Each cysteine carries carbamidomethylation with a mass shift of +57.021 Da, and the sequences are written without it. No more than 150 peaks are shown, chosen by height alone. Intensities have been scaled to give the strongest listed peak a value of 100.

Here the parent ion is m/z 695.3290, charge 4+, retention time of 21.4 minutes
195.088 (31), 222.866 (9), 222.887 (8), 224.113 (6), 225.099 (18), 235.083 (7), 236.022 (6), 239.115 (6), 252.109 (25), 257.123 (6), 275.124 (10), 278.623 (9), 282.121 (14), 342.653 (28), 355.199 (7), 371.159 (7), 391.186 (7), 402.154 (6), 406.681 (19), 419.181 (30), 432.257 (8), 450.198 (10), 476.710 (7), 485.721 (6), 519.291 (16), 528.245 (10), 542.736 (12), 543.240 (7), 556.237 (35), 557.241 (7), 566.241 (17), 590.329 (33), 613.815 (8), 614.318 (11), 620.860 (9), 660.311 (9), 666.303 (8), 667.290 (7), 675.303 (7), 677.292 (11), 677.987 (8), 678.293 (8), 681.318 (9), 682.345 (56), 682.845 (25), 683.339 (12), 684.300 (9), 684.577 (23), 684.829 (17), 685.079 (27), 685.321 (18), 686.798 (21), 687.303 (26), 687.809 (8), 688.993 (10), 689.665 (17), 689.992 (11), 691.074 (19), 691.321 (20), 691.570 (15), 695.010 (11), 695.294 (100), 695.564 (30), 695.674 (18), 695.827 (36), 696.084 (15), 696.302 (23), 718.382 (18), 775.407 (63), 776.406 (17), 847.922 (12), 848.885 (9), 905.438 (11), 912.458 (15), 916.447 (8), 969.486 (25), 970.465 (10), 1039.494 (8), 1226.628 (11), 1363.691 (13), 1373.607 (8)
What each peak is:
mz,ion
432.257,y4+
519.291,y5+
590.329,y6+
718.382,y7+
775.407,y8+
912.458,y9+
969.486,y10+
1226.628,y13+
613.815,y13++
1363.691,y14+
682.345,y14++
195.088,b2+
282.121,b3+
419.181,b4+
556.237,b5+
278.623,b5++
684.300,b6+
342.653,b6++
406.681,b7++
450.198,b8++
485.721,b9++
848.885,b16++
566.241,b16+++
1039.494,y21-NH3++
476.710,b9-H2O++
391.186,a4+
528.245,a5+
691.074,prec-NH3++++
225.099,internal-SH
252.109,internal-GHG
257.123,internal-QQ
275.124,internal-HH
557.241,b5+ isotope
614.318,y13++ isotope
682.845,y14++ isotope
691.321,prec-NH3++++ isotope
691.570,prec-NH3++++ 2nd isotope
776.406,y8+ isotope
Candidates:
* HGSHHQQSADSSRHSGIGHGQASSAVR (very high)
Bond coverage: 18 of 26 | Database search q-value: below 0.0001 | Protein match: Filaggrin (FLG, P20930) | Species: Homo sapiens | Order not fixed by the main ion series: H1-G2, D10-R13, S15-G16, S24-R27

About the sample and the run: Sample source (organism): Homo sapiens. Recorded for this sample: material: reconstructed human epidermis; treatment: phthalic anhydride (13C). Digestion was done with trypsin. Data acquired on Q Exactive HF.